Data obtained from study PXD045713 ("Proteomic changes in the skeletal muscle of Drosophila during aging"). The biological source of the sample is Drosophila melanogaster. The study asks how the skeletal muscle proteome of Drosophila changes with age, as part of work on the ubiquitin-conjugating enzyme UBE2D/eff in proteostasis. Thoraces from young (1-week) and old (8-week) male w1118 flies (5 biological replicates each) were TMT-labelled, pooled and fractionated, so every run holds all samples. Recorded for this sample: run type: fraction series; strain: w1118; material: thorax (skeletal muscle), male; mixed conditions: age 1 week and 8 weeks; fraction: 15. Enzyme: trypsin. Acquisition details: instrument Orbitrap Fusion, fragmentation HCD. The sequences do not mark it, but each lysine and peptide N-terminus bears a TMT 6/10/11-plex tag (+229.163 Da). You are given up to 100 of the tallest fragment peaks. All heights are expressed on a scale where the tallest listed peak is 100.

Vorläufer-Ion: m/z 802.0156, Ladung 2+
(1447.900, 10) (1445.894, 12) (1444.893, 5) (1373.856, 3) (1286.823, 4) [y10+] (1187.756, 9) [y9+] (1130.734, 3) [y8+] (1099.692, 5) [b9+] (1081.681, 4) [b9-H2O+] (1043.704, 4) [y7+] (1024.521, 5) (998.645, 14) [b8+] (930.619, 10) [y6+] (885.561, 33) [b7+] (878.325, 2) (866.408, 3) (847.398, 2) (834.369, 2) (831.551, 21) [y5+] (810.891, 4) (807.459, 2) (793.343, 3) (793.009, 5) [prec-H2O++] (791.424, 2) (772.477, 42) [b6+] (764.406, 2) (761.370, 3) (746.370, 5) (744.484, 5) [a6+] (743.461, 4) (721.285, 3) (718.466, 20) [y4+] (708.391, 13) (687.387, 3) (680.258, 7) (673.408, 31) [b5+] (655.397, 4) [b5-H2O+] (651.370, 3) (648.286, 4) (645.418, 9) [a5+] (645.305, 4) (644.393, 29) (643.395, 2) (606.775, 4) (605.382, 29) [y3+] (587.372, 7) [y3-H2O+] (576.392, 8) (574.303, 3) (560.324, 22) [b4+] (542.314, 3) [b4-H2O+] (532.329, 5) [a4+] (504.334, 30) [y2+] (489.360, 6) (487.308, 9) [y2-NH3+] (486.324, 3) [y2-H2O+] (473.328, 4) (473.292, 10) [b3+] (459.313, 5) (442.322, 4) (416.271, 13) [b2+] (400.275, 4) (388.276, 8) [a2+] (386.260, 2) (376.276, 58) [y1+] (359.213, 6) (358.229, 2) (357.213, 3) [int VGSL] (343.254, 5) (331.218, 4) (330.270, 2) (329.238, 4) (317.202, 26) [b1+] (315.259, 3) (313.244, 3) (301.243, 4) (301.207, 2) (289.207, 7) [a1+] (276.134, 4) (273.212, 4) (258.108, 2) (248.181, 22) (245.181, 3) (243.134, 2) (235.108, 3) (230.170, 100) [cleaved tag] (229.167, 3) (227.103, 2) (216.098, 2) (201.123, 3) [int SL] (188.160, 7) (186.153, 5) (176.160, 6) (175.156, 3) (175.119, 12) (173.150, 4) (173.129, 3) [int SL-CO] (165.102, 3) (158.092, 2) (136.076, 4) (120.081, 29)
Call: SVGSLVLLTQK (prob. 0.99)
Elemental formula: C67[13C]8H133N15[15N]2O20 | Intensity explained: 63% | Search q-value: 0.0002 | From protein: Transcription factor E2F2 (E2f2, O77051) | Residues: 74-84 | Organism: Drosophila melanogaster | Residues whose order the peaks leave open: none